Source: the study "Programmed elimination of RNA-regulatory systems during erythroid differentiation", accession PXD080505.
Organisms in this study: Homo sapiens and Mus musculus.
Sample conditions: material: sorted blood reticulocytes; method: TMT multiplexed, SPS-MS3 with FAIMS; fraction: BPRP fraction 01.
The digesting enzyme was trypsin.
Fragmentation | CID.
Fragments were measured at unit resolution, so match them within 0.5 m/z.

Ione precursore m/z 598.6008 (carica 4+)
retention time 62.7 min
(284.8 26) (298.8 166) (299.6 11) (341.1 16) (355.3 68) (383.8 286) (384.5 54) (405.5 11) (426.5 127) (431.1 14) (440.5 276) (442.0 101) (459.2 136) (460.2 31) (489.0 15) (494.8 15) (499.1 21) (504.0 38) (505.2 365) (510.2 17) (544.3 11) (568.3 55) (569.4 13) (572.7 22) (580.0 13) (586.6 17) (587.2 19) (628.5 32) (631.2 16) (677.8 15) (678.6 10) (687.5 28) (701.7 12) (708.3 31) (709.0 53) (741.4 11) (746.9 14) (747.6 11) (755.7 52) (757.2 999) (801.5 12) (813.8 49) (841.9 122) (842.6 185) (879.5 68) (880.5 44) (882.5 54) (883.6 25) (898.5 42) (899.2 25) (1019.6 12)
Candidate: [+229.1629]-SAAHIGLPPVTVHPGQALQLR
Posterior probability: 99%
Calculated monoisotopic mass: 2390.3749 Da
Error: -0.4 ppm
Share of listed intensity explained: 78%
Bonds covered: 7 of 20
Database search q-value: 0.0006
Protein: NHL repeat-containing protein 2 (Nhlrc2, Q8BZW8)
Location: 596-616
Residues the ladder does not order: S1-A3, P9-H13, P14-R21
Fragment ions: y8 882.5; y8(2+) 442.0; y13(2+) 708.3; y14(2+) 757.2; y14(3+) 505.2; y15(2+) 813.8; y16(2+) 841.9; y17(2+) 898.5; b3 459.2; b4(2+) 298.8; b5(2+) 355.3; b6(2+) 383.8; b7 879.5; b13(2+) 755.7; b11-H2O(2+) 628.5; a4 568.3; b7(2+) or y12(3+) 440.5; b3 isotope 460.2; b7 isotope 880.5; y8 isotope 883.6